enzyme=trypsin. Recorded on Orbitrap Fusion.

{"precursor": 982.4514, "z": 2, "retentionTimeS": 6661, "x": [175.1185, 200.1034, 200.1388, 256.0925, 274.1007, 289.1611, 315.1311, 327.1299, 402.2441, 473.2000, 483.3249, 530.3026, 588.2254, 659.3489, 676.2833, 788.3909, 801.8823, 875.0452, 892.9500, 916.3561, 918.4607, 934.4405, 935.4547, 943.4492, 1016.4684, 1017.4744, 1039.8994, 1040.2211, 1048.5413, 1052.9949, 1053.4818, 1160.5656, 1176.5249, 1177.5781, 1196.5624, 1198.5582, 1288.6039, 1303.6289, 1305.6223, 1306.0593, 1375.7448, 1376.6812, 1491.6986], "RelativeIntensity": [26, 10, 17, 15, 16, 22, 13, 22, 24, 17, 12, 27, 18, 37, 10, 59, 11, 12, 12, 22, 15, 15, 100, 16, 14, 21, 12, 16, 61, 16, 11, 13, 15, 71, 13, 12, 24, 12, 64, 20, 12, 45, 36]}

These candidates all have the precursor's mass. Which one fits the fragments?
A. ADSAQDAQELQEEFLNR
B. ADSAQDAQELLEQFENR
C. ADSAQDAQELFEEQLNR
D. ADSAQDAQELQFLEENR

Answer: C
Matched b and y ion counts: 13 for A, 12 for B, 17 for C and 12 for D.

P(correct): 99%
Annotated peaks: y1 = 175.1185, internal-AQ = 200.1034, b3-H2O = 256.0925, b3 = 274.1007, y2 = 289.1611, internal-AQD = 315.1311, b4-H2O = 327.1299, y3 = 402.2441, b5 = 473.2000, y4 = 530.3026, b6 = 588.2254, y5 = 659.3489, y6 = 788.3909, y13-NH3^2+ = 801.8823, b9 = 916.3561, y7 = 935.4547, y8 = 1048.5413, y9-NH3 = 1160.5656, b11 = 1176.5249, y9 = 1177.5781, y10-NH3 = 1288.6039, y10 = 1305.6223, y11 = 1376.6812, y12 = 1491.6986